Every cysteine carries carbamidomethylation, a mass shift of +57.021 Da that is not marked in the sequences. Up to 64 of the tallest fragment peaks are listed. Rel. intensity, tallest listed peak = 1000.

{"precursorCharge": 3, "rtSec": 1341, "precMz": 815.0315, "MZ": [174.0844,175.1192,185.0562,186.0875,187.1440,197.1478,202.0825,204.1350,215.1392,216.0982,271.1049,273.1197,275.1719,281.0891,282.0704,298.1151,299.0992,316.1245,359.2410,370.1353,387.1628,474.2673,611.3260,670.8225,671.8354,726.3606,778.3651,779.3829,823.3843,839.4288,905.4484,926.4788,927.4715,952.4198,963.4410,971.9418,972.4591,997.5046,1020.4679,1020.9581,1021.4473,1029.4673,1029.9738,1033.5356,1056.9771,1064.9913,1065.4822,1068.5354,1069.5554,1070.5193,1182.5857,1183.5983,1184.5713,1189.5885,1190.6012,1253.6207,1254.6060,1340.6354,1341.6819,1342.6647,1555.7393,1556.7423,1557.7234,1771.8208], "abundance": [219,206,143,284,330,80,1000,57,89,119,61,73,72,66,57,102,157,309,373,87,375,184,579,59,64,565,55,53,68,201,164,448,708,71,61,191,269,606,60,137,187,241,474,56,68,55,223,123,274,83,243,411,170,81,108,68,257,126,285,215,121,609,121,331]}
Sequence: NSNANGN[Deamidated]SQSQSANAASIDHDAIR
Chance of being right: 0.45
Next best: NSNANGNSQ[Deamidated]SQSANAASIDHDAIR, probability 0.40; NSNAN[Deamidated]GNSQSQSANAASIDHDAIR, probability 0.05; NSNANGNSQSQ[Deamidated]SANAASIDHDAIR, probability 0.05
The site of the modification is ambiguous.
From protein: Spo76 protein (SPO76, Q9UVY6); Residues: 603-626; Measured neutral mass: 2442.073 Da
Interpreted peaks (top candidate):
m/z 175.1192: y1
m/z 359.2410: y3
m/z 474.2673: y4
m/z 611.3260: y5
m/z 726.3606: y6
m/z 839.4288: y7
m/z 926.4788: y8
m/z 997.5046: y9
m/z 1068.5354: y10
m/z 1182.5857: y11
m/z 1253.6207: y12
m/z 1340.6354: y13
m/z 670.8225: y13(2+)
m/z 1555.7393: y15
m/z 778.3651: y15(2+)
m/z 971.9418: y19(2+)
m/z 202.0825: b2
m/z 316.1245: b3
m/z 387.1628: b4
m/z 963.4410: y19-NH3(2+)
m/z 1020.4679: y20-NH3(2+)
m/z 185.0562: b2-NH3
m/z 298.1151: b3-H2O
m/z 299.0992: b3-NH3
m/z 370.1353: b4-NH3
m/z 174.0844: a2
m/z 186.0875: NA internal
m/z 216.0982: SQ internal
m/z 273.1197: SNA internal

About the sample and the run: Sampled organism(s): Sordaria macrospora. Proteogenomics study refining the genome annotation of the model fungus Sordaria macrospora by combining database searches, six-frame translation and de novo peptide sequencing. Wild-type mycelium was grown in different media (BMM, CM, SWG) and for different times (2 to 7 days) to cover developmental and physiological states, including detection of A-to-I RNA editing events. Experimental condition: strain: R19027 (wild type); genotype: wild type; genome: PRJNA391581; material: mycelium; time: 7 days; medium: BMM liquid medium; method: trypsin digestion, pH 8. Proteins were subjected to digestion with trypsin.